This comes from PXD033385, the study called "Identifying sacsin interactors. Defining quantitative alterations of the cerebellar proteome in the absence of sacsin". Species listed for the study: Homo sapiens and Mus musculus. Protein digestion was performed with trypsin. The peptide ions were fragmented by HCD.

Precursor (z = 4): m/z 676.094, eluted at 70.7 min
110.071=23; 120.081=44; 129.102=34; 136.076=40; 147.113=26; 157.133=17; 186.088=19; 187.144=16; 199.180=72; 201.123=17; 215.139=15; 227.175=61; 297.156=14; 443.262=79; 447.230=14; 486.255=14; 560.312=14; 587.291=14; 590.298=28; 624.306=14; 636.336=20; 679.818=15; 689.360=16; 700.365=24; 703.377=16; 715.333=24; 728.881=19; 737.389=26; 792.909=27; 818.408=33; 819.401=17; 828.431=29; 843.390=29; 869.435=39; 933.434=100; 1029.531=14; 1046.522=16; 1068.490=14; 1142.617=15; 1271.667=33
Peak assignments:
* 129.102 = y1-H2O
* 147.113 = y1
* 186.088 = internal QG
* 199.180 = a2
* 227.175 = b2
* 297.156 = internal PAQ
* 443.262 = y4
* 590.298 = y5
* 636.336 = b10 2+
* 700.365 = b11 2+
* 703.377 = y6
* 728.881 = b12 2+
* 792.909 = b13 2+
* 818.408 = y7
* 828.431 = b14 2+
* 869.435 = y8-CH4SO
* 933.434 = y8
* 1029.531 = b8
* 1046.522 = y9
* 1142.617 = b9
* 1271.667 = b10
Possible identities:
- LLIEM(ox)EQRLEQGQAIDDLM(ox)PAQK - very high, 99%
Modifications: oxidation on M5 and oxidation on M19
Molecular formula: C114H193N31O40S2
Calculated monoisotopic mass: 2700.3463 Da
Bonds covered: 14 of 22
Stretches of unproven order: I3-R8, P20-Q22